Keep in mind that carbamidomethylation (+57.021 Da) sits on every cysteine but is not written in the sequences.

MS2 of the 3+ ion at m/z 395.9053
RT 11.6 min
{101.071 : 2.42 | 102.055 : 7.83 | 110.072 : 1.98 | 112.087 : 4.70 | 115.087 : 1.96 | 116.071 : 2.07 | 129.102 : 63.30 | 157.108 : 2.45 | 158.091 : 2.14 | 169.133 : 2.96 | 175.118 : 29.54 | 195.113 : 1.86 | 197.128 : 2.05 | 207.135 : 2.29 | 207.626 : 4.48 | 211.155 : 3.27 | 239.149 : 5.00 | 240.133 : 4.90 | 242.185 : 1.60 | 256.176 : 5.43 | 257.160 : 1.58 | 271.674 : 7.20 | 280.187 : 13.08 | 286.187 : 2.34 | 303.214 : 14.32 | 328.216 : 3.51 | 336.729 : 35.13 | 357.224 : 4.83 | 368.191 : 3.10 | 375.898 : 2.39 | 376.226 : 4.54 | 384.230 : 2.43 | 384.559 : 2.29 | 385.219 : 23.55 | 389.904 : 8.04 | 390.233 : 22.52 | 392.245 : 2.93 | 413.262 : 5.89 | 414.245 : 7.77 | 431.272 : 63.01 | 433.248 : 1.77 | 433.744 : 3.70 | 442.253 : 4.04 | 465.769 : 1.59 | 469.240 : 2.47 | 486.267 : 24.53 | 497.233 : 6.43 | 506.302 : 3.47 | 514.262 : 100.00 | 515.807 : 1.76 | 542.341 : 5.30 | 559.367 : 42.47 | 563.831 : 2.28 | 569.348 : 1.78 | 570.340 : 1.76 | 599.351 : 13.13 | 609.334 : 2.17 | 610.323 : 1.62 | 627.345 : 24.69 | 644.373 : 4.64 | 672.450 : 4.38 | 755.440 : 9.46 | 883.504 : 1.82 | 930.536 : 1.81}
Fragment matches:
175.118,y1 +R
303.214,y2 +K
431.272,y3 +Q
559.367,y4 +K
280.187,y4^2+
672.450,y5 +I
336.729,y5^2+
930.536,y7 +EE
465.769,y7^2+
256.176,b2 +RV
385.219,b3 +E
514.262,b4 +E
627.345,b5 +I
755.440,b6 +K
883.504,b7 +Q
442.253,b7^2+
506.302,b8^2+ +K
157.108,y1-18
158.091,y1-17
286.187,y2-17
413.262,y3-18
414.245,y3-17
207.626,y3-17^2+
542.341,y4-17
271.674,y4-17^2+
328.216,y5-17^2+
392.245,y6-18^2+
239.149,b2-17
368.191,b3-17
497.233,b4-17
609.334,b5-18
610.323,b5-17
433.248,b7-18^2+
433.744,b7-17^2+
357.224,a3
486.267,a4
599.351,a5
389.904,precursor-18^3+
390.233,precursor-17^3+
242.185,internal IK
257.160,internal KQ
101.071,imm(Q)
102.055,imm(E)
112.087,imm(R-17)
Ranking:
- RVEEIKQKR 99%
Modified residues: none | Chemical formula: C50H92N18O15 | Theoretical neutral mass: 1184.6990 Da | Protein's organism: Homo sapiens | Residues the ladder does not order: R1-V2

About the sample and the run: Biological source: Homo sapiens. Conditions of this sample: strain: HCC1143; material: cells; extract: HLA class I bound peptides (immunoprecipitation); method: Q Exactive. For these spectra the fragmentation method was HCD.